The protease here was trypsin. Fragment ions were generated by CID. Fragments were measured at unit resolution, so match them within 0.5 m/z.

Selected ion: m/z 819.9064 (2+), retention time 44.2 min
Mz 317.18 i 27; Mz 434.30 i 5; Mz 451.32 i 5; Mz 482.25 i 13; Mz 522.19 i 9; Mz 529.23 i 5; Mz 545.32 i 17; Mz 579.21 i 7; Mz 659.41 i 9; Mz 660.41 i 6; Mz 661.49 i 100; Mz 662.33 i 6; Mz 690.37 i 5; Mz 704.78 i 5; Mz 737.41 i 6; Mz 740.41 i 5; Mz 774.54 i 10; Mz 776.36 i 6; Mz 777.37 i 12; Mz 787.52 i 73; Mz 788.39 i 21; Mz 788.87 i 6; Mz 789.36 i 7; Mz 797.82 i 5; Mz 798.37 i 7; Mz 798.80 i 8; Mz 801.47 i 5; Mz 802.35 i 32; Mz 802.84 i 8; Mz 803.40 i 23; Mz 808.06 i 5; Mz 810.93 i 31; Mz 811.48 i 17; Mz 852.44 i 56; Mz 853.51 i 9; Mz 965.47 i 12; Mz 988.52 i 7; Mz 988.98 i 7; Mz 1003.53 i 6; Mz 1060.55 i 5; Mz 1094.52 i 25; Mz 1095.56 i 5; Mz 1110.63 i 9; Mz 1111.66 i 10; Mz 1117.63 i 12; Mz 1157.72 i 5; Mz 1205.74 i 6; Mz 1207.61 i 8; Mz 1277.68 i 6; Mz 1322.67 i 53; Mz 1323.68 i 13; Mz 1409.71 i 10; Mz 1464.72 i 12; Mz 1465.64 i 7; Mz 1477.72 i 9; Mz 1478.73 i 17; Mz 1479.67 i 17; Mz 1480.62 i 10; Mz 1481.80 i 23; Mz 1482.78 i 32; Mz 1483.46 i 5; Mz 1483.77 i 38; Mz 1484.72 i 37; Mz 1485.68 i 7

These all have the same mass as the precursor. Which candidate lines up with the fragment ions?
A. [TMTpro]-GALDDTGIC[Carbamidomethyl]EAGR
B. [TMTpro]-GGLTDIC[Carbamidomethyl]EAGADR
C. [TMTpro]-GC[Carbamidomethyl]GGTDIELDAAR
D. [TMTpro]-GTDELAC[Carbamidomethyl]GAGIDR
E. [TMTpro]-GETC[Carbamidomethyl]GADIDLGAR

[TMTpro]-GC[Carbamidomethyl]GGTDIELDAAR (C).

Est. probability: 99%
Fragment assignments: y3 (317.18), y5 (545.32), y7 (787.52), y9 (1003.53), y10 (1060.55), y11 (1117.63), y12 (1277.68), b2 (522.19), b3 (579.21), b5 (737.41), b6 (852.44), b7 (965.47), b8 (1094.52), b9 (1207.61), b10 (1322.67), b12 (1464.72), parent-H2O 2+ (810.93), y7 isotope (788.39), b6 isotope (853.51), b8 isotope (1095.56), b10 isotope (1323.68), b12 isotope (1465.64)